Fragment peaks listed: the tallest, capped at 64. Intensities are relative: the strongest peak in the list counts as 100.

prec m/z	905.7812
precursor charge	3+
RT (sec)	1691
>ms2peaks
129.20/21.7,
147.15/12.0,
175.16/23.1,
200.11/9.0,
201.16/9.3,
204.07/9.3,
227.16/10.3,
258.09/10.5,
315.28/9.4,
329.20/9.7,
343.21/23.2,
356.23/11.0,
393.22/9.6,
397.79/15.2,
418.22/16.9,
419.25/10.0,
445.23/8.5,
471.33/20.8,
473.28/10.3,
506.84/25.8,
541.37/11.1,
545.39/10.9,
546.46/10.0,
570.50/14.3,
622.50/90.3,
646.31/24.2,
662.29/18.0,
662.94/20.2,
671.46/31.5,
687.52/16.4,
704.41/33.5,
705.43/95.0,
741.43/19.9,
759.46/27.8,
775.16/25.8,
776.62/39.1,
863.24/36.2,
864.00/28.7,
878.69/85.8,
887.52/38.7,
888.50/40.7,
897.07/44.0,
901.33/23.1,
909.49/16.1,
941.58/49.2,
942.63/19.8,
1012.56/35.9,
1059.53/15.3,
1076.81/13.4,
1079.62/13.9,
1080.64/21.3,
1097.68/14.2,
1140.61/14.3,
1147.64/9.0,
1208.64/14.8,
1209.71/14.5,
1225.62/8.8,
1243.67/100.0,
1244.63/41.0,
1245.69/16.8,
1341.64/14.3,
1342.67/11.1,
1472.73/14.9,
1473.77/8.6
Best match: RSVPVDSAEAQSGGMPEETLENGKVK [0.90]
Chemical formula: C112H187N33O43S; Calculated monoisotopic mass: 2714.3181 Da; Mass error: +1.3 ppm; Cleavages seen: 11 of 25; Organism: Mus musculus; Residues the ladder does not order: R1-V3, V5-S7, A8-E9, S12-G14, P16-E18, T19-E21, N22-V25
Fragment annotation: a1 or y1-18 at 129.20; y1 at 147.15; b2-17 at 227.16; a3 at 315.28; b3 at 343.21; y3-18 at 356.23; b9^2 at 471.33; b10^2 at 506.84; y5 at 545.39; y11^2 at 622.50; b14-18^2 at 662.29; b14^2 at 671.46; b7 at 741.43; y22^3 at 759.46; b16-18^2 at 776.62; y8 at 888.50; b9 at 941.58; b9 13C at 942.63; b10 at 1012.56; b11 at 1140.61; y11-18 at 1225.62; y11 at 1243.67; y11 13C at 1244.63; b14 at 1341.64; b14 13C at 1342.67; b15 at 1472.73; b15 13C at 1473.77

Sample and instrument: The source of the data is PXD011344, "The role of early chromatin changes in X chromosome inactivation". Taxonomy: Mus musculus. The sample: strain: TX1072 female embryonic stem cell line or derived clone; material: embryonic stem cell nuclear extract; extract: anti-FLAG immunoprecipitation, on-bead digest. Protease: trypsin. MS2 spectra: HCD, acquired on Orbitrap Fusion. Fragments were measured at unit resolution, so match them within 0.5 m/z.